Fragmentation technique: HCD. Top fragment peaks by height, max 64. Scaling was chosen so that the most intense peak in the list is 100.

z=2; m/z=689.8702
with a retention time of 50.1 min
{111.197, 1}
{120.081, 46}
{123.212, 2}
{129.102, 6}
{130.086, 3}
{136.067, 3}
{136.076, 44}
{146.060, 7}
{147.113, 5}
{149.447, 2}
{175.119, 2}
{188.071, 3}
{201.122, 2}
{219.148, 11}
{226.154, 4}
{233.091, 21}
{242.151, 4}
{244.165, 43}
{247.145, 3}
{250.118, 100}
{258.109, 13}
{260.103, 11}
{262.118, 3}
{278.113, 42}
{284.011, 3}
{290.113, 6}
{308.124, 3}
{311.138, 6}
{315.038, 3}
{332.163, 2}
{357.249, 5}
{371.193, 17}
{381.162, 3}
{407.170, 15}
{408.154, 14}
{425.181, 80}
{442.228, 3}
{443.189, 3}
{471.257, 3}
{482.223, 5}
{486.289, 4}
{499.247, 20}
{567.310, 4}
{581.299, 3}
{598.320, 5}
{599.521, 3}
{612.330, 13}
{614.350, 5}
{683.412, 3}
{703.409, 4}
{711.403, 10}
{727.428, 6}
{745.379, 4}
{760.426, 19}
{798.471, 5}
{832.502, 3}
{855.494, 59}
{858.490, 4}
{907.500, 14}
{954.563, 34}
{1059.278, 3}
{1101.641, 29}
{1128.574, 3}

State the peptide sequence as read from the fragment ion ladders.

The neutral mass calculated from the precursor m/z 689.8702 and charge 2+ is 1377.726 Da.

y series (read from the C-terminus; start 19.018, water plus a proton):
y1 147.113: +128.095 = K
y2 244.165: +97.052 = P
y3 357.249: +113.084 = L/I
y4 486.289: +129.040 = E
y5 614.350: +128.061 = Q
y6 727.428: +113.078 = L/I
y7 798.471: +71.043 = A
y8 855.494: +57.023 = G
y9 954.563: +99.069 = V
Subtract the last y ion from the whole peptide (MH+): 424.17 = a gap (residues unknown)

b ladder as read from the N-terminus, with a proton (1.007) as the base:
b2 278.113: +277.106 = a gap that could be N + Y
b3 425.181: +147.068 = F

Partial sequence: [gap 277.106]FVGALQELPK. L = Leu or Ile.

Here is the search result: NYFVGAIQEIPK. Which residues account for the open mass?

NY weighs 277.106, for the gap of 277.106.
Total: 1377.729 Da calculated, 1377.726 Da from the precursor.

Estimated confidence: 0.99
Interpreted peaks: y1 (147.113), y2 (244.165), y3 (357.249), y4 (486.289), y5 (614.350), y6 (727.428), y7 (798.471), y8 (855.494), y9 (954.563), b2 (278.113), b3 (425.181), y1-H2O (129.102), y1-NH3 (130.086), y2-H2O (226.154), b2-H2O (260.103), b3-H2O (407.170), b3-NH3 (408.154), a2 (250.118), internal FV-CO (219.148), internal IQ (242.151), internal FV (247.145), internal QE (258.109), internal YF (311.138), internal IQE (371.193), internal AIQE (442.228), imm(F) (120.081), imm(Y) (136.076)